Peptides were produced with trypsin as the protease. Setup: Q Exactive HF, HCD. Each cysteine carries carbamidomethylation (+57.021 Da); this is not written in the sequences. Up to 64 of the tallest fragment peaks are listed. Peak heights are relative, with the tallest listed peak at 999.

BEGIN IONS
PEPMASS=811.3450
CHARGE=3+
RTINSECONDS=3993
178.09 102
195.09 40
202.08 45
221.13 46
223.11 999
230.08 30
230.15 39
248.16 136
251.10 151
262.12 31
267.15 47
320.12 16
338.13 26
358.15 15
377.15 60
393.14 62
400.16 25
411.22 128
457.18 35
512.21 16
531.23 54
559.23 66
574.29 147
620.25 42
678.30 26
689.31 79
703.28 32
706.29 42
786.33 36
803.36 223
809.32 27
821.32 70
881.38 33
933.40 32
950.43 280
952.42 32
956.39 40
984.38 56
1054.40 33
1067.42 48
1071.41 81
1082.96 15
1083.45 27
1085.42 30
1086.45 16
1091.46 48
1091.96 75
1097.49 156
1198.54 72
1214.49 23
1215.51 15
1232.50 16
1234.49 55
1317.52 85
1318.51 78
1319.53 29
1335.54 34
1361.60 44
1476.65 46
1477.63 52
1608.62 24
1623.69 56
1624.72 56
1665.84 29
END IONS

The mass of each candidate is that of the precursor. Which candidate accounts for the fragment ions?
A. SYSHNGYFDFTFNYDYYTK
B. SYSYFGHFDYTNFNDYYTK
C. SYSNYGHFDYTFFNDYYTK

Candidate C. Matched fragment ions of the b and y series: 14 for A, 9 for B and 18 for C.

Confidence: firm, 99%
Peak labels:
mz,ion
195.09,int(GH)
202.08,int(SN)
223.11,a2
230.08,int(ND)
230.15,y2-H2O
248.16,y2
251.10,b2
262.12,int(FN)
320.12,b3-H2O
338.13,b3
358.15,int(YGH)
377.15,int(FND)
393.14,int(NDY)
400.16,int(HFD)
411.22,y3
457.18,int(GHFD)
574.29,y4
689.31,y5
786.33,y6-NH3
803.36,y6
809.32,b7
933.40,y7-NH3
950.43,y7
956.39,b8
1054.40,b9-NH3
1071.41,b9
1091.46,y17++
1091.96,y17++ iso1
1097.49,y8
1198.54,y9
1234.49,b10
1317.52,b11-H2O
1318.51,b11-NH3
1335.54,b11
1361.60,y10
1623.69,y12